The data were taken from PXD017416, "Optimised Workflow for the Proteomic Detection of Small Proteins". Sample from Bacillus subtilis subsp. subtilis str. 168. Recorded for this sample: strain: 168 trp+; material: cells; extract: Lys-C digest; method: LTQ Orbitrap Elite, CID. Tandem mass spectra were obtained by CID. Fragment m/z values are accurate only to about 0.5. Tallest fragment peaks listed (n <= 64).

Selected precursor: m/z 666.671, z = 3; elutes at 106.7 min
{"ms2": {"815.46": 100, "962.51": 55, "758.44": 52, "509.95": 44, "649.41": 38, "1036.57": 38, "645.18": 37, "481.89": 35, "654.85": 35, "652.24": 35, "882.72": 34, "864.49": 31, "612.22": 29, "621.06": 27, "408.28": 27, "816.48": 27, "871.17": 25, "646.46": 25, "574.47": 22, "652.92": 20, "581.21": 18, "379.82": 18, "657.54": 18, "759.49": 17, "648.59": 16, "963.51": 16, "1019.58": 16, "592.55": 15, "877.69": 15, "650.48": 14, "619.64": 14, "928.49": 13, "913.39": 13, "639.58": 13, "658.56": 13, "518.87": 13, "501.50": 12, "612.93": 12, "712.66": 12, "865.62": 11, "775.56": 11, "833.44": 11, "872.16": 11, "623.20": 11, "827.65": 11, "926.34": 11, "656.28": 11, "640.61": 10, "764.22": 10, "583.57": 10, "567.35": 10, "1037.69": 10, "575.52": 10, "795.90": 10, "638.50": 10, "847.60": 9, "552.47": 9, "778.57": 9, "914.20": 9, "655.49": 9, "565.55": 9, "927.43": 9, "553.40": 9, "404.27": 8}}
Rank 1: TPVYIFGSK[Carbamyl]FGPEQAADK
Estimated confidence: 0.90
Close rivals: none
Modifications: carbamylation on K9 | Chemical formula: C92H136N22O28 | From protein: Uncharacterized protein YukJ (yukJ, C0SPB1) | Observed mass: 1996.991 Da | Order not shown by the fragments: T1-I5, P12-Q14, A16-K18
Annotated peaks:
- y4, 404.27
- y7, 758.44
- y8, 815.46
- y9, 962.51
- y9^2, 481.89
- y10^2, 567.35
- y12^2, 639.58
- b5, 574.47
- b7, 778.57
- b9, 1036.57
- b9^2, 518.87
- b10^2, 592.55
- b11^2, 621.06
- b15^2, 833.44
- b9-H2O^2, 509.95
- b5 13C, 575.52
- y7 13C, 759.49
- y8 13C, 816.48
- y9 13C, 963.51
- b9 13C, 1037.69